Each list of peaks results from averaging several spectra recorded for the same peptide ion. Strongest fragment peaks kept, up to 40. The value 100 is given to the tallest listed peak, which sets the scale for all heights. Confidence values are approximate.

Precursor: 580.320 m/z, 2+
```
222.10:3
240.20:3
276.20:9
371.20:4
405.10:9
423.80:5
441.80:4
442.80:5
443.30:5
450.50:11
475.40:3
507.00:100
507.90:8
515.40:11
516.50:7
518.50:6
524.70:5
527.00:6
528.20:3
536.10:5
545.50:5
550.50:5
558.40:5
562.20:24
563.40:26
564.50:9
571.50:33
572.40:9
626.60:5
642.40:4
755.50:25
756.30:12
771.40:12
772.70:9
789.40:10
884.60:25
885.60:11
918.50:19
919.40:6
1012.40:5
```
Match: IKERVEEKE
Assignment confidence: 99%
Other candidates: -
Mods: none; Bonds covered: 5 of 8; Order taken from the database: I1-K2, R4-E6
Assignments: 507.00 is b8^2+; 571.50 is precursor-H2O^2+; 884.60 is b7; 755.50 is b6; 918.50 is y7; 771.40 is y6-H2O; 885.60 is b7 M+1; 789.40 is y6; 405.10 is y3; 276.20 is y2; 919.40 is y7 M+1; 442.80 is b7^2+; 371.20 is b3

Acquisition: Sample origin: Homo sapiens. The spectra were recorded with CID fragmentation. Fragments were measured at unit resolution, so match them within 0.5 m/z.